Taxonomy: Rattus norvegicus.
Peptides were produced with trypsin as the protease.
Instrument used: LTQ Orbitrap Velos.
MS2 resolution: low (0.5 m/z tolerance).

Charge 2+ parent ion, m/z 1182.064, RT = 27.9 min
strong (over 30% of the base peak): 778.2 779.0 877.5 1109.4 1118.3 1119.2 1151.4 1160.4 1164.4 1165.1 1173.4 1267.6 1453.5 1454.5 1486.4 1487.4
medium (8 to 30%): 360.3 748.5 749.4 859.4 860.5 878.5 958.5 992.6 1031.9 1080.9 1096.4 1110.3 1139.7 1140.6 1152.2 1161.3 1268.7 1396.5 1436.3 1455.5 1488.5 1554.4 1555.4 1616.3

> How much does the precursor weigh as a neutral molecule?
2362.113 Da, i.e. (m/z − 1.00728) × 2.

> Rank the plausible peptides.
TTVFSC[+57.0215]TLGEKFDETTADGRK
Confidence: high, 99%

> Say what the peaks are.
360.3	y3
748.5	y7
859.4	y8-H2O
860.5	y8-H2O iso1
877.5	y8
878.5	y8 iso1
992.6	y9
1031.9	y18^2+
1080.9	y19^2+
1096.4	b10
1109.4	b20^2+
1139.7	y10
1140.6	y10 iso1
1173.4	parent-H2O^2+
1267.6	y11
1268.7	y11 iso1
1396.5	y12
1453.5	y13
1454.5	y13 iso1